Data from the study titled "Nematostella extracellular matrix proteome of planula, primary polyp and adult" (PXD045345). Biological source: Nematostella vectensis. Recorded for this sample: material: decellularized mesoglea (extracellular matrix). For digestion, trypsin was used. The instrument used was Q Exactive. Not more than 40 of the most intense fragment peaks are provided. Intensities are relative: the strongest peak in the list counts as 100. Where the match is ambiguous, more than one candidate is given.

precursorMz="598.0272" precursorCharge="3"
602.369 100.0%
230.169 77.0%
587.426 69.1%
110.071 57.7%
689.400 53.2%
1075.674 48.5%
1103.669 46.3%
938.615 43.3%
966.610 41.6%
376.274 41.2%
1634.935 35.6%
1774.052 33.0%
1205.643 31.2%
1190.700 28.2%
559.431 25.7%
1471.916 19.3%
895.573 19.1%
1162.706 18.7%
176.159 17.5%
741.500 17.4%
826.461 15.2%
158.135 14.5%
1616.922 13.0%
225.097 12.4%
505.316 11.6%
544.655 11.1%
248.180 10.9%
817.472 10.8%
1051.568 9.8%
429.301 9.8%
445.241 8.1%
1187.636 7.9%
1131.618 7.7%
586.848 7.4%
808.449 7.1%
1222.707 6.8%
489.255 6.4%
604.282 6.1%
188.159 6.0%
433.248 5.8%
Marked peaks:
* 376.27 = y(1)
* 505.32 = y(2)
* 602.37 = y(3)
* 689.40 = y(4)
* 826.46 = y(5)
* 1051.57 = y(8)
* 1205.64 = y(10)
* 587.43 = b(1)
* 741.50 = b(3)
* 895.57 = b(5)
* 966.61 = b(6)
* 1103.67 = b(7)
* 1190.70 = b(8)
* 808.45 = y(5)-H2O
* 1187.64 = y(10)-H2O
* 586.85 = b(8)-H2O++
* 559.43 = a(1)
* 938.62 = a(6)
* 1075.67 = a(7)
* 1162.71 = a(8)
* 225.10 = int HS
* 110.07 = immonium H
* 230.17 = cleaved tag
Candidate: [+229.1629]-K[+229.1629]PGPGAHSPEK[+229.1629]
Reliability: very strong
Modifications: a TMT 6/10/11-plex tag on the N-terminus, a TMT 6/10/11-plex tag on K1 and a TMT 6/10/11-plex tag on K11 | Elemental formula: C72[13C]12H137N18[15N]3O21 | Precursor mass error: -0.8 ppm | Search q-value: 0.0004 | Neutral mass: 1791.060 Da | Residues the ladder does not order: P2-G3, P4-G5